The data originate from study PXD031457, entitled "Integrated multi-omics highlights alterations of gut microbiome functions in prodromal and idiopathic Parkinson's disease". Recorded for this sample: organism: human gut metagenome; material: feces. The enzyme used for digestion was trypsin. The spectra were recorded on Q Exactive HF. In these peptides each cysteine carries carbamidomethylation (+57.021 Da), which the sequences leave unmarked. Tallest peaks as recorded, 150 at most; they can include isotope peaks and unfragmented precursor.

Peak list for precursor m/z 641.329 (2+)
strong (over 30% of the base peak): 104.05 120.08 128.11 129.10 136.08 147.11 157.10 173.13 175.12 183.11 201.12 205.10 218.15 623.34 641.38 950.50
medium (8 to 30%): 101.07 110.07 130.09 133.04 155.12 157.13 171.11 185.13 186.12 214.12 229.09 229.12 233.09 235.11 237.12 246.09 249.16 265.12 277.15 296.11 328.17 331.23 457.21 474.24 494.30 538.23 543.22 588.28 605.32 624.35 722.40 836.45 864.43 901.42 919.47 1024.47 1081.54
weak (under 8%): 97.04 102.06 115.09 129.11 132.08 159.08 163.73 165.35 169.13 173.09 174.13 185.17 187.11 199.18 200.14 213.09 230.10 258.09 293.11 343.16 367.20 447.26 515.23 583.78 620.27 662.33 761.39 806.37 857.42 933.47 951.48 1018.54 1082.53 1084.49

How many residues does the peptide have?
11 residues long.

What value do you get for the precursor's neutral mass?
Mass (neutral) 1280.643 Da, computed as (m/z − 1.00728) × 2.

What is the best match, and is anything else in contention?
VTMNNVEYLAK, 99%

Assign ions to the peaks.
102.06 -> imm E, 104.05 -> imm M, 129.10 -> y1-H2O, 130.09 -> y1-NH3, 136.08 -> imm Y, 147.11 -> y1, 157.13 -> internal LA-CO, 173.13 -> a2, 174.13 -> a2 M+1, 183.11 -> b2-H2O, 185.13 -> internal LA, 186.12 -> internal NV-CO, 200.14 -> y2-H2O, 201.12 -> b2, 205.10 -> internal TM-CO, 214.12 -> internal NV, 218.15 -> y2, 229.09 -> internal NN, 229.12 -> internal VE, 230.10 -> internal NN M+1, 233.09 -> internal TM, 246.09 -> internal MN, 249.16 -> internal YL-CO, 265.12 -> internal EY-CO, 277.15 -> internal YL, 293.11 -> internal EY, 331.23 -> y3, 343.16 -> internal NVE, 457.21 -> internal NNVE, 494.30 -> y4, 543.22 -> b5-NH3, 605.32 -> y5-H2O, 623.34 -> y5, 722.40 -> y6, 836.45 -> y7, 933.47 -> y8-NH3, 950.50 -> y8, 1081.54 -> y9

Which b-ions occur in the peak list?
b2.